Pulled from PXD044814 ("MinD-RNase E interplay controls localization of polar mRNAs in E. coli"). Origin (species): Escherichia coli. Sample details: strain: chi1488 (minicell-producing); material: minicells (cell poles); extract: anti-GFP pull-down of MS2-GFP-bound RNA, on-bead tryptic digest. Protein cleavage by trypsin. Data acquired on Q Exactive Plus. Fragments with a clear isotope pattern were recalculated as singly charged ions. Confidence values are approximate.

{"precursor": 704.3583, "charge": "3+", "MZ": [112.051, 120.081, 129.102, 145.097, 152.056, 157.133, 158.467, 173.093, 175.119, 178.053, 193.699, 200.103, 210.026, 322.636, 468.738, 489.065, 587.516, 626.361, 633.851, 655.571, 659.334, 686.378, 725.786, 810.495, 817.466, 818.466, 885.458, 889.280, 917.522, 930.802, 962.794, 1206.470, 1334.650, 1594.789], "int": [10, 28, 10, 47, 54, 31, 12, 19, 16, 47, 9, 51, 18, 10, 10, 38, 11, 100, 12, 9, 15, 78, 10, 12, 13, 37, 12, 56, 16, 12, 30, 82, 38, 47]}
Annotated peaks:
| m/z | ion |
|---|---|
| 175.119 | y1 +R |
| 626.361 | y5 |
| 810.495 | y7 +AL |
| 1334.650 | y12 |
| 1594.789 | y14 +FL |
| 173.093 | b2 +TA |
| 145.097 | a2 |
| 120.081 | imm(F) |
Shortlist:
1. TASTGVFLGC(cam)SGYALPPKER: 90%
PTMs: carbamidomethylation on C10
Monoisotopic mass: 2110.0517 Da
Error: +0.6 ppm
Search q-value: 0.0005
Protein: DNA topoisomerase 1 (topA, P06612)
Protein's organism: Escherichia coli
Neutral mass: 2110.053 Da
Stretches of unproven order: T1-A2, S3-V6, F7-L8, G9-Y13, A14-L15, P16-E19